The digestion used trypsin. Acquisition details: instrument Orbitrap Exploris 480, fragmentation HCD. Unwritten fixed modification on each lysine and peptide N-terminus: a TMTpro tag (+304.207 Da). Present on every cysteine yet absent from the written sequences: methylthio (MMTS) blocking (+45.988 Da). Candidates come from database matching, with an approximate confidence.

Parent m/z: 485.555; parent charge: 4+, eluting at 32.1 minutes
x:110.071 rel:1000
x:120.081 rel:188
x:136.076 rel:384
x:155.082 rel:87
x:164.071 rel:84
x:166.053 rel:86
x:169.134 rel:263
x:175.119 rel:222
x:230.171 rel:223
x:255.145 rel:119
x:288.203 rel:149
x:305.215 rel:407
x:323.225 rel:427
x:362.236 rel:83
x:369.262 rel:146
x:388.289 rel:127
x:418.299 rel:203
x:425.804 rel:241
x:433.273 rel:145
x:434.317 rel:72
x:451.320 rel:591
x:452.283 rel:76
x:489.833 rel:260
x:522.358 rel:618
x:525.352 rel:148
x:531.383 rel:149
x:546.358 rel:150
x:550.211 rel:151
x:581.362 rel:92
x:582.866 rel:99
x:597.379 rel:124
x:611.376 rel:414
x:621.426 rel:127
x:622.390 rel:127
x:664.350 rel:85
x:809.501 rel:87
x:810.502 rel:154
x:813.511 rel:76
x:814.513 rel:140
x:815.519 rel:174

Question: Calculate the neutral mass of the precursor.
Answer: 1938.191 Da, from (m/z − 1.00728) × 4.

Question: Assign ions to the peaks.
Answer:
- 305.215: cleaved tag
- 369.262: b1²⁺
- 425.804: b2²⁺
- 451.320: y1
- 489.833: b3²⁺
- 522.358: y2
- 525.352: b4²⁺
- 582.866: b5²⁺
- 611.376: b6²⁺
- 621.426: y3

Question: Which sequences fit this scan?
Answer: KLQAN[Deamidated]GPVAK - 99%